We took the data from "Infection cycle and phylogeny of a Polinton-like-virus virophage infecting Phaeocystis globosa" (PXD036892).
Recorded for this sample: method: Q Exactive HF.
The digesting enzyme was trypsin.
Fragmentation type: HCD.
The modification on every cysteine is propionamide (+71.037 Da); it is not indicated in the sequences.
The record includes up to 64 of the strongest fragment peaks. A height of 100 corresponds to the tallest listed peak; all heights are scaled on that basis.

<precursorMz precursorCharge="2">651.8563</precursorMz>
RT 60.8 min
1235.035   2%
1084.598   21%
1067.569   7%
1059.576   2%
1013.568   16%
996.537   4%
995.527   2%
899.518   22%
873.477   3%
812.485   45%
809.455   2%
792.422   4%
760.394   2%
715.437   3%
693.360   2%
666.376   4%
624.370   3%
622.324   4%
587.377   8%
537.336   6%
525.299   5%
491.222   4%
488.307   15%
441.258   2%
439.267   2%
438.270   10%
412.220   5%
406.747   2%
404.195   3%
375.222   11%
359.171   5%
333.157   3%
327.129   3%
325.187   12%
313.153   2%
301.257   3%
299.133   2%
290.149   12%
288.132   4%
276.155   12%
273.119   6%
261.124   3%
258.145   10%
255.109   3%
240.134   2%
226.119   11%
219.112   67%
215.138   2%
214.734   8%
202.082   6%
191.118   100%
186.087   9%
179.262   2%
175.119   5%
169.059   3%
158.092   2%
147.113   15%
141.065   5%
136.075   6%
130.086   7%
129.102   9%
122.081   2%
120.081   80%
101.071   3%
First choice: AFANSPQVLVEK
Match confidence: 99%
Other contenders: none found
Modifications: none
Calculated mass: 1301.6980 Da
Precursor error: +0.1 ppm
Backbone bonds with an ion: 10 of 11
Order taken from the database: A1-F2
Fragment matches:
1235.035   2% (?)
1084.598   21% (y(10))
1067.569   7% (y(10)-NH3)
1059.576   2% (?)
1013.568   16% (y(9))
996.537   4% (y(9)-NH3)
995.527   2% (?)
899.518   22% (y(8))
873.477   3% (?)
812.485   45% (y(7))
809.455   2% (?)
792.422   4% (?)
760.394   2% (?)
715.437   3% (y(6))
693.360   2% (?)
666.376   4% (?)
624.370   3% (?)
622.324   4% (?)
587.377   8% (y(5))
537.336   6% (int PQVLV)
525.299   5% (?)
491.222   4% (b(5))
488.307   15% (y(4))
441.258   2% (y(8)-H2O++)
439.267   2% (?)
438.270   10% (int PQVL)
412.220   5% (int SPQV)
406.747   2% (y(7)++)
404.195   3% (b(4))
375.222   11% (y(3))
359.171   5% (?)
333.157   3% (int FAN)
327.129   3% (?)
325.187   12% (int PQV)
313.153   2% (int SPQ)
301.257   3% (?)
299.133   2% (int NSP)
290.149   12% (b(3))
288.132   4% (?)
276.155   12% (y(2))
273.119   6% (int ANS)
261.124   3% (?)
258.145   10% (y(2)-H2O)
255.109   3% (int ANS-H2O)
240.134   2% (?)
226.119   11% (int PQ)
219.112   67% (b(2))
215.138   2% (?)
214.734   8% (?)
202.082   6% (int NS)
191.118   100% (a(2))
186.087   9% (int AN)
179.262   2% (?)
175.119   5% (?)
169.059   3% (?)
158.092   2% (int AN-CO)
147.113   15% (y(1))
141.065   5% (?)
136.075   6% (?)
130.086   7% (y(1)-NH3)
129.102   9% (y(1)-H2O)
122.081   2% (?)
120.081   80% (imm. F)
101.071   3% (imm. Q)